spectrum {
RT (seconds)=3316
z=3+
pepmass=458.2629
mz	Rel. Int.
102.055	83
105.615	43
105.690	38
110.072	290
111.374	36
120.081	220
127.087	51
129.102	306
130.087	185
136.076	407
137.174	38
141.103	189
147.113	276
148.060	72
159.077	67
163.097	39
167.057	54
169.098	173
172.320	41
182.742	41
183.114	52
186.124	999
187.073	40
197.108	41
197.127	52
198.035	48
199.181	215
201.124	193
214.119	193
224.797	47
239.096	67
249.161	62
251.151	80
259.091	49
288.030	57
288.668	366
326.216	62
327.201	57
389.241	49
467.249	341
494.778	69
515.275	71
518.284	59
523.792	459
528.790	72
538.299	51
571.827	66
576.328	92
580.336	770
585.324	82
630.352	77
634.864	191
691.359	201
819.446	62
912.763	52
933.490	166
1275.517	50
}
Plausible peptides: {"NVLINKDIRC(cam)K": 0.99}
Modifications: carbamidomethylation on C10; Error: +0.9 ppm; Explained intensity: 55%; Stretches of unproven order: N1-V2, I8-C10
Fragment assignments:
* 186.124 = a2
* 580.336 = y9^2
* 523.792 = y8^2
* 288.668 = y4^2
* 467.249 = y7^2
* 129.102 = y1-H2O
* 147.113 = y1
* 691.359 = y5
* 214.119 = b2
* 130.087 = y1-NH3
* 933.490 = y7
* 576.328 = y4
* 515.275 = y8-NH3^2
* 571.827 = y9-NH3^2
* 819.446 = y6
* 327.201 = b3

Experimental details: organism=Homo sapiens. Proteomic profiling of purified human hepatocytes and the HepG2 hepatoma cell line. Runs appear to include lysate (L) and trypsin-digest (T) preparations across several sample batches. Sample conditions: method: Q Exactive, LC-MS/MS. The digest was prepared with trypsin. MS2 fragmentation method: HCD.